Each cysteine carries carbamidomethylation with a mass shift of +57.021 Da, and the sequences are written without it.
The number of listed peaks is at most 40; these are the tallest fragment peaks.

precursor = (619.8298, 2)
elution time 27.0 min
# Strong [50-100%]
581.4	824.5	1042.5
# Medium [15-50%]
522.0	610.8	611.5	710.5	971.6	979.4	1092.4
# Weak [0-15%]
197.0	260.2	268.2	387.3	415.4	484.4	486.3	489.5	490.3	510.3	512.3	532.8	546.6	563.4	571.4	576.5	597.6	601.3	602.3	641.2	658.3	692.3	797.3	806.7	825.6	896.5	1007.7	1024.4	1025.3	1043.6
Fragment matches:
  197.0 b2
  260.2 y2
  268.2 b3
  387.3 a4
  415.4 b4
  484.4 y4
  486.3 y8^2
  490.3 b9^2
  512.3 b5-17
  522.0 y9^2
  546.6 b10^2
  563.4 y5-18
  571.4 y10^2
  581.4 y5
  610.8 precursor-18^2
  641.2 b6-17
  658.3 b6
  692.3 y6-18
  710.5 y6
  824.5 y7
  825.6 y7 iso1
  971.6 y8
  979.4 b9
  1024.4 y9-18
  1042.5 y9
  1043.6 y9 iso1
  1092.4 b10
Best hit: PVAFNEPSHIK
Match confidence: almost certain
Not ruled out: n/a
Modifications: none | Theoretical neutral mass: 1237.6455 Da | Precursor mass error: -0.4 ppm | Intensity explained: 86% | Bonds covered: 9 of 10 | From protein: Iron-containing alcohol dehydrogenase (FXB42_01820, A0A5D0WWM4) | Observed mass: 1237.645 Da | Order not shown by the fragments: S8-H9

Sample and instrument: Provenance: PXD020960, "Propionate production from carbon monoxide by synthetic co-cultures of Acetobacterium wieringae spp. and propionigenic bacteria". Species in the dataset: Acetobacterium wieringae and Anaerotignum neopropionicum DSM 3847. Sample details: strain: Acetobacterium wieringae strain JM + Anaerotignum neopropionicum DSM 3847; material: cell pellet; treatment: carbon monoxide with 20 mM acetate; medium: basal medium with 1 mM formate, 0.1 g/L yeast extract, 20 mM acetate, CO/N2/CO2 (50:30:20) headspace; time: day 15; extract: SDS lysate, in-gel trypsin digest; fraction: gel slice 2. The protein sample was treated with trypsin for digestion. Peptides were fragmented with CID and the spectra were recorded on LTQ Orbitrap. Low-resolution MS/MS; allow 0.5 m/z on fragment masses.